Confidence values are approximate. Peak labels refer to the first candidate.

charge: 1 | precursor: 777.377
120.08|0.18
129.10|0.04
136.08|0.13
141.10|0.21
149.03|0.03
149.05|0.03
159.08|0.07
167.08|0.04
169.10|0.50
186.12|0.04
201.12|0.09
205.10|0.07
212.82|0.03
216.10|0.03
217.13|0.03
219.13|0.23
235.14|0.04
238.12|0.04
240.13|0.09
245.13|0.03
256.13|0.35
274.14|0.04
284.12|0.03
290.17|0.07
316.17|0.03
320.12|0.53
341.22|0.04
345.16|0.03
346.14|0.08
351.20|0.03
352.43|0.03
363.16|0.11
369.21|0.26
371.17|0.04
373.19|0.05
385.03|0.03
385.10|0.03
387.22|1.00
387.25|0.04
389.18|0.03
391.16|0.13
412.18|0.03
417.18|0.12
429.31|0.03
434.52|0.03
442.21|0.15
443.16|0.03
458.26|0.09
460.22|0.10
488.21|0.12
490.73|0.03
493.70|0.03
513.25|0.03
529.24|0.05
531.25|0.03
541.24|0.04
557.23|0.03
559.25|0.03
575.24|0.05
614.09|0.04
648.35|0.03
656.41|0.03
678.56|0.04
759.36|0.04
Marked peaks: 219.13 [y2+], 290.17 [y3+], 387.22 [y4+], 458.26 [y5+], 205.10 [b2+], 320.12 [b3+], 391.16 [b4+], 488.21 [b5+], 559.25 [b6+], 201.12 [y2-H2O+], 369.21 [y4-H2O+], 541.24 [b6-H2O+], 363.16 [a4+], 460.22 [a5+], 531.25 [a6+], 759.36 [precursor-H2O+], 141.10 [int. AP-CO], 159.08 [int. AS], 169.10 [int. AP], 238.12 [int. PAS-H2O], 240.13 [int. APA], 256.13 [int. PAS], 284.12 [int. DAP], 120.08 [Imm-F]
Best candidate: FGDAPASL
Conf.: near certain, 99%
Formula: C35H52N8O12; Calculated monoisotopic mass: 776.3705 Da; Share of listed intensity explained: 72%; Bonds covered: 5 of 7; Protein match: Metaxin-1 (MTX1, Q13505); Protein's organism: Homo sapiens; Stretches of unproven order: F1-G2, S7-L8

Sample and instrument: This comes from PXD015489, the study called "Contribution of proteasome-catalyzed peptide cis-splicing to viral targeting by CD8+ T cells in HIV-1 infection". In terms of species, the sample is from Homo sapiens. Recorded for this sample: strain: C8166; material: T cell line cells; treatment: HIV-1 IIIB infection; extract: HLA class I-bound peptides (W6/32 immunoprecipitation). Digestion enzyme: none used. What were the spectra measured on? Orbitrap Fusion Lumos.